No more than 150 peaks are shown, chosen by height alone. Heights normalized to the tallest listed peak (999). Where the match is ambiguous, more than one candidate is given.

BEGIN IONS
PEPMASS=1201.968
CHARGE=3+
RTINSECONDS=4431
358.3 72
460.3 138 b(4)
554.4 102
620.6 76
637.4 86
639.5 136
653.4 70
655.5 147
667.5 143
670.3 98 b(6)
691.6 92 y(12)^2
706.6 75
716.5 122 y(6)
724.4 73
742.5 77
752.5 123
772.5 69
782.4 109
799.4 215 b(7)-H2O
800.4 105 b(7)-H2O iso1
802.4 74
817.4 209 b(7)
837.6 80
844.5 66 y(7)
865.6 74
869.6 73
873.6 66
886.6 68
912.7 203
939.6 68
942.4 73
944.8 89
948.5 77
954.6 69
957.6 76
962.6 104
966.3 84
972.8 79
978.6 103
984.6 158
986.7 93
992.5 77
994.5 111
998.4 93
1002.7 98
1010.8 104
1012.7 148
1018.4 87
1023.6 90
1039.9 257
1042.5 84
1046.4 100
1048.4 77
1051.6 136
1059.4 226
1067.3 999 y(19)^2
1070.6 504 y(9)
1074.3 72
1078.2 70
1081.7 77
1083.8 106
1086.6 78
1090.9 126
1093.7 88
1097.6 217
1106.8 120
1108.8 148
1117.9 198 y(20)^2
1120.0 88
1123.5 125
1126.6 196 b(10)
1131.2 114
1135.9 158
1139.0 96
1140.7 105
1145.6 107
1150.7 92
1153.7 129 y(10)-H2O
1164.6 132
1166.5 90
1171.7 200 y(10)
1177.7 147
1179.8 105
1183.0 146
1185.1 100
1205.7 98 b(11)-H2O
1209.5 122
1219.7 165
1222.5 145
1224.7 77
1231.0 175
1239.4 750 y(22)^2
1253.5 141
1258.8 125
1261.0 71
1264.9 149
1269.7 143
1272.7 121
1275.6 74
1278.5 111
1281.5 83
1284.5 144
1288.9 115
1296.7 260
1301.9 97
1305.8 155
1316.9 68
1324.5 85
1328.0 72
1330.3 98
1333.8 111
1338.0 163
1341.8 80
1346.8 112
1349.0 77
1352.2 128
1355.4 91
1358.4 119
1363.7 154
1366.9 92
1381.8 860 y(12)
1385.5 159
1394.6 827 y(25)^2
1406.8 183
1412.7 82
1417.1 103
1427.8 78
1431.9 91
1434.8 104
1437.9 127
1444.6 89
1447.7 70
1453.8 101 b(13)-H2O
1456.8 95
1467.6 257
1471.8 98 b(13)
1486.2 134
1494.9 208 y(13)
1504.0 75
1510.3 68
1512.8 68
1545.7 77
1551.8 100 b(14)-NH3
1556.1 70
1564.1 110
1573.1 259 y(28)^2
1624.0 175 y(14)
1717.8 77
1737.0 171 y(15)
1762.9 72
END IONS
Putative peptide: NEDTPLFPVLPFTPPSDIELPLTPEQQALKEK, good, 90%
Modifications: none
Formula: C166H259N37O52
Share of listed intensity explained: 34%
Bonds covered: 14 of 31
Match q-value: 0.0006
From protein: Cytochrome c oxidase subunit 4 (COX4I1, A0ABM5EUH3)
Protein positions: 38-69
Taxon: Pogona vitticeps
Order taken from the database: N1-T4, P5-L6, P8-L10, P11-F12, P14-D17, P21-L22, P24-E25, Q27-K32

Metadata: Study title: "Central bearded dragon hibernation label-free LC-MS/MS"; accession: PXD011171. Species sampled: Pogona vitticeps. The study profiles transcriptome and proteome changes across the hibernation season in a reptile, the central bearded dragon. Brain, heart and skeletal muscle were taken from three male animals per time point; proteomics compared late hibernation with 2 months post-arousal using label-free quantification. The proteins were cleaved with trypsin. MS used: Orbitrap Fusion Lumos. Fragment m/z values are accurate only to about 0.5.